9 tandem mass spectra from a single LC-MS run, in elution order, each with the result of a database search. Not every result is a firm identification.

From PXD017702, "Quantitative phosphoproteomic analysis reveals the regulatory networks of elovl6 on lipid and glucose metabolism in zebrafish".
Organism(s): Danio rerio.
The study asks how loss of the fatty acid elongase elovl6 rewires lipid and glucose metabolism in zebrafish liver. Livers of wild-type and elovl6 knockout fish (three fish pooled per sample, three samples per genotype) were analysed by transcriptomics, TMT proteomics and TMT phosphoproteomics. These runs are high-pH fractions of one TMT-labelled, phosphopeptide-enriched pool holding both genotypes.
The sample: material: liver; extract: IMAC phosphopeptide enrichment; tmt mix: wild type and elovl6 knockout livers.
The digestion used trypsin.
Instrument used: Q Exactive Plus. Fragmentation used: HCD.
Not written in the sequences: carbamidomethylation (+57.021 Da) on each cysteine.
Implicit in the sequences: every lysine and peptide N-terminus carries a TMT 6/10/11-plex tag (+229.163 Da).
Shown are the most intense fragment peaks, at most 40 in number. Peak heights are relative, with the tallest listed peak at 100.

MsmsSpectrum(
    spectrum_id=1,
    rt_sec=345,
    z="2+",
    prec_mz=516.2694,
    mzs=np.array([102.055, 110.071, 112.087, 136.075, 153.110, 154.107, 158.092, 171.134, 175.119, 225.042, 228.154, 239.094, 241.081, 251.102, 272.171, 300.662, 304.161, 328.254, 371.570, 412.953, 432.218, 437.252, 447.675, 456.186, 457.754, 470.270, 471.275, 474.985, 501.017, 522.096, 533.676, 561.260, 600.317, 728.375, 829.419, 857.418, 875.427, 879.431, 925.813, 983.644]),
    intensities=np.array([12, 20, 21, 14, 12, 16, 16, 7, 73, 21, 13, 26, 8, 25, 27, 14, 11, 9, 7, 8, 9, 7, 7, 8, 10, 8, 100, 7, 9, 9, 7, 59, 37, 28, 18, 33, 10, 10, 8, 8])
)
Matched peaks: {"471.275": "b3", "175.119": "y1", "561.260": "y4", "600.317": "b4", "857.418": "b6", "728.375": "b5", "112.087": "imm R-17", "829.419": "a6", "158.092": "y1-17", "102.055": "imm E", "304.161": "y2", "432.218": "y3"}
Best candidate: GSPEQER (prob. 0.35)

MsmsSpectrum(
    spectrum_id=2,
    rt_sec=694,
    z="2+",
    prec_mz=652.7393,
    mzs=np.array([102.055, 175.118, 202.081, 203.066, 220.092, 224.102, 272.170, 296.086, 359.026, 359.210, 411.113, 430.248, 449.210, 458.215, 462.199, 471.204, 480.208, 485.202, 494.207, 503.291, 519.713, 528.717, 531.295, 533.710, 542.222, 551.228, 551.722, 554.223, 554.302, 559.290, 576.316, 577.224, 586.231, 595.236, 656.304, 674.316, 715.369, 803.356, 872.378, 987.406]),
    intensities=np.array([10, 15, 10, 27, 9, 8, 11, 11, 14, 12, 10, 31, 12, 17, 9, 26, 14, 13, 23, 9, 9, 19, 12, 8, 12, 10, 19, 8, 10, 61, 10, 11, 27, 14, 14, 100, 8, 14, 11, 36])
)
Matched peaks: {"674.316": "b4", "559.290": "b3", "987.406": "b7-98", "430.248": "b2", "203.066": "y2-17", "656.304": "b4-18", "803.356": "b5", "359.210": "b1", "531.295": "a3", "872.378": "b6-98", "102.055": "imm E", "202.081": "y2-18", "220.092": "y2"}
Best candidate: EAEDES[Phospho]DNS (prob. 0.98)
Modified residues: phosphorylation on S6
Matched intensity: 49%
Bonds covered: 6 of 8

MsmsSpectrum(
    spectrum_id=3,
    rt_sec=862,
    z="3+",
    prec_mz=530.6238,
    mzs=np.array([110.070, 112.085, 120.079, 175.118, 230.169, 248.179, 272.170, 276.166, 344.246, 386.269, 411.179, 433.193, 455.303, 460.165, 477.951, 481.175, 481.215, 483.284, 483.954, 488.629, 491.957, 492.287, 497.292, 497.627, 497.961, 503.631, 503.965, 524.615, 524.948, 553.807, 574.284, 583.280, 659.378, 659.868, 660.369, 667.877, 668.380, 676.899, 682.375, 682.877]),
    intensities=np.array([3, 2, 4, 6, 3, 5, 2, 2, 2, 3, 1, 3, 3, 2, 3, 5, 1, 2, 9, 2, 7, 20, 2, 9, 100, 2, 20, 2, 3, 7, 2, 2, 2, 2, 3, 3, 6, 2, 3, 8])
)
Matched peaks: {"497.961": "p-98(3+)", "553.807": "y8-98(2+)", "175.118": "y1", "386.269": "b1", "230.169": "intact tag", "455.303": "b4-98(2+)", "524.948": "p-17(3+)", "112.085": "imm R-17", "659.378": "b8-98(2+)", "583.280": "y5", "524.615": "p-18(3+)"}
Best candidate: RPKS[Phospho]SYTGR (prob. 0.30)

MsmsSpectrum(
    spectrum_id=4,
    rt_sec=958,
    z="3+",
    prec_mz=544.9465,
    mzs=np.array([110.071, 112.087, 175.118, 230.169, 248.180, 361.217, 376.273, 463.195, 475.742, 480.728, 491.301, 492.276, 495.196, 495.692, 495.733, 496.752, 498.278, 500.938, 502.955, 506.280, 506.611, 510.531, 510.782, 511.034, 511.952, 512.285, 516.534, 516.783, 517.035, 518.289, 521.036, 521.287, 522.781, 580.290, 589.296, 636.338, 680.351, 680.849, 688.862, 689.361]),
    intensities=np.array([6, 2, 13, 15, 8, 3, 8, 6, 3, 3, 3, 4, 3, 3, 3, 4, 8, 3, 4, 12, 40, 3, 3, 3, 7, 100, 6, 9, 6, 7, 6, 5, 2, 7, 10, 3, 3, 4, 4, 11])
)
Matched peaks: none made
Best candidate: no confident match

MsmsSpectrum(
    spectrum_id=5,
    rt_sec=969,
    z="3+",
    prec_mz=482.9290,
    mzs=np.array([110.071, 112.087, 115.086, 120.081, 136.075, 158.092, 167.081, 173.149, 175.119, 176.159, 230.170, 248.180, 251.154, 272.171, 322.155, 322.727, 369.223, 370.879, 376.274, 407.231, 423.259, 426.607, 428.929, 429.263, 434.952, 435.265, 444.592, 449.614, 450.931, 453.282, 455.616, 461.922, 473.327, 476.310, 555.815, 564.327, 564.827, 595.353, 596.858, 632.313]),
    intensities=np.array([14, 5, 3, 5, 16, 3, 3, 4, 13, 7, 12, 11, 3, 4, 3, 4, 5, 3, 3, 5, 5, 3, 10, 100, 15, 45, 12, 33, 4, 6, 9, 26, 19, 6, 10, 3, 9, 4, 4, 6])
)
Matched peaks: none made
Best candidate: no peptide assigned

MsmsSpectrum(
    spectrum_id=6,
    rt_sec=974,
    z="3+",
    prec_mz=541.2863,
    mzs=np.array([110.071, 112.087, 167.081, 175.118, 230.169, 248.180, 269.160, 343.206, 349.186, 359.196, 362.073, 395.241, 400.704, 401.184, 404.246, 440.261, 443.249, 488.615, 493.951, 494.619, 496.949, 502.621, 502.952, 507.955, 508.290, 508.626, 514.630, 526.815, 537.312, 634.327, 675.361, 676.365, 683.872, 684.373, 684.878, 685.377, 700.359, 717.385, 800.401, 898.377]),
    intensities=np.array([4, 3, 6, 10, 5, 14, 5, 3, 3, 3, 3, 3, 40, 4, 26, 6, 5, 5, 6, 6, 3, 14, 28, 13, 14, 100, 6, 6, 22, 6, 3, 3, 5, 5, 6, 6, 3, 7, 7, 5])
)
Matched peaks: none made
Best candidate: none found

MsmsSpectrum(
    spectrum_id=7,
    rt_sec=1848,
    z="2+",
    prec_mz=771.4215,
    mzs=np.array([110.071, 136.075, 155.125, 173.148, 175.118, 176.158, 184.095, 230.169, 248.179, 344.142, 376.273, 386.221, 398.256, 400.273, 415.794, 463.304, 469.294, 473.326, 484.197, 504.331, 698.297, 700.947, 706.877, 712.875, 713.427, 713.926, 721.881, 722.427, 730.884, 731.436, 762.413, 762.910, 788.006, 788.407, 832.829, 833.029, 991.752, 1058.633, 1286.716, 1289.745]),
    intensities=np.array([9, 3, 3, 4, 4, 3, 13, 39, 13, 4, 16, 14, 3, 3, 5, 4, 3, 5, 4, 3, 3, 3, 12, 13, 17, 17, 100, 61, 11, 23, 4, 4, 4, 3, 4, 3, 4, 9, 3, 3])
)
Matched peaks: {"722.427": "p-98(2+)", "230.169": "intact tag", "376.273": "y1", "386.221": "b2-98", "1058.633": "y8", "762.910": "p-17(2+)", "484.197": "b2", "762.413": "p-18(2+)", "463.304": "y2"}
Best candidate: SS[Phospho]PVQSALSK (prob. 0.20); S[Phospho]SPVQSALSK (prob. 0.05)

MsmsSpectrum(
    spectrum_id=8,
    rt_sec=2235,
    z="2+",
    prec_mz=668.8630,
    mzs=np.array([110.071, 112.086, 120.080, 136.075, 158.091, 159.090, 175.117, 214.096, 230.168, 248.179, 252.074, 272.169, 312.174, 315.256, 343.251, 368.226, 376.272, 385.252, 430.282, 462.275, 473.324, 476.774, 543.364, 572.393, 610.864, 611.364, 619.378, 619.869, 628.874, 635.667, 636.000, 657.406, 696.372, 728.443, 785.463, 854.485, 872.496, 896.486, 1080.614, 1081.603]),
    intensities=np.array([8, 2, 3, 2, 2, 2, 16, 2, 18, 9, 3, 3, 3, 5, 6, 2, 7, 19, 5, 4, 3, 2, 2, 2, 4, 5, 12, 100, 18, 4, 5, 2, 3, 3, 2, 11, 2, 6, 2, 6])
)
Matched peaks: {"619.869": "p-98(2+)", "385.252": "y3", "230.168": "intact tag", "175.117": "y1", "854.485": "b8-98", "896.486": "y10-98", "343.251": "b1", "315.256": "a1", "430.282": "b2", "728.443": "b6", "696.372": "y8-98", "543.364": "b3", "657.406": "b5", "158.091": "y1-17", "368.226": "y3-17", "112.086": "imm R-17", "785.463": "b7"}
Best candidate: LSLGGAGS[Phospho]PLR (prob. 0.95)
Modified residues: phosphorylation on S8
Matched intensity: 65%
Bonds covered: 8 of 10

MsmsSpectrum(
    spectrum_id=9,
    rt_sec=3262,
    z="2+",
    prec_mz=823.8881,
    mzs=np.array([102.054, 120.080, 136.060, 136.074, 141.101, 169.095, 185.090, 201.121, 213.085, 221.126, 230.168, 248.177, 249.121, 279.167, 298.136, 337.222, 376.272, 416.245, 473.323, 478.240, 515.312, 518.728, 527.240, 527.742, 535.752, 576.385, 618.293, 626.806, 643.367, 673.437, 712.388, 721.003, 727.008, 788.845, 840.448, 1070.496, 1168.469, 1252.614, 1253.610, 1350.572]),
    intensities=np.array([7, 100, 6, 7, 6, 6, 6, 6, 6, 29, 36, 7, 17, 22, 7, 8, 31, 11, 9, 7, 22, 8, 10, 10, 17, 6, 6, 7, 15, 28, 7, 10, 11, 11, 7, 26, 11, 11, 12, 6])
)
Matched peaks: {"120.080": "imm F", "230.168": "intact tag", "1070.496": "b7-98", "515.312": "b2", "279.167": "y2", "643.367": "b3", "416.245": "b1", "1168.469": "b7", "712.388": "b4-98", "840.448": "b5-98", "1350.572": "b9-18"}
Best candidate: WVQS[Phospho]QDDVTFL (prob. 0.98)
Modified residues: phosphorylation on S4
Matched intensity: 46%
Bonds covered: 5 of 10